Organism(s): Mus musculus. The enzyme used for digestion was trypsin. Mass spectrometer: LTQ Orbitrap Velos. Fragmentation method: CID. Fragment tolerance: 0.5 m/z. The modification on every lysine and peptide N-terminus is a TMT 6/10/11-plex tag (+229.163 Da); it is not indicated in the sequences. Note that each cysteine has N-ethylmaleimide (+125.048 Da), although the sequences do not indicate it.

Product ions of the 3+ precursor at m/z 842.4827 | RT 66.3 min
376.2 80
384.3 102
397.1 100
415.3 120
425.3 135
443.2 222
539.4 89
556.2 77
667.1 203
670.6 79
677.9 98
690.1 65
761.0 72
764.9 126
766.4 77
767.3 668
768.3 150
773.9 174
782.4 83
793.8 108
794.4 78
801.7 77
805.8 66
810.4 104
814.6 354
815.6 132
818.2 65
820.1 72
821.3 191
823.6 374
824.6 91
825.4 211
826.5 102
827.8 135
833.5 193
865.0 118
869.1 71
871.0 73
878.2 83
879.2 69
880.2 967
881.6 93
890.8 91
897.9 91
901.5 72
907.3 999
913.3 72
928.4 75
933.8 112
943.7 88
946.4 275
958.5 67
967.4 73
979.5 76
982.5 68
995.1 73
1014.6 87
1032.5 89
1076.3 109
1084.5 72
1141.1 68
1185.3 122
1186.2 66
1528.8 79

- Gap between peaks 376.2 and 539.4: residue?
  The interval measures 163.2 and matches tyrosine (Y), residue mass 163.1.

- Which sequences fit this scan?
  RLQPQTTYDITVLPMYK [99%]

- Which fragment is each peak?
  - 376.2: y1
- 384.3: y4 2+
- 539.4: y2
- 667.1: b9 2+
- 764.9: b11-H2O 2+
- 767.3: y4
- 768.3: y4 isotope
- 773.9: b11 2+
- 814.6: b12-H2O 2+
- 823.6: b12 2+
- 871.0: b13-H2O 2+
- 880.2: b13 2+
- 901.5: y13 2+
- 928.4: b14 2+
- 979.5: y6
- 1528.8: b11-H2O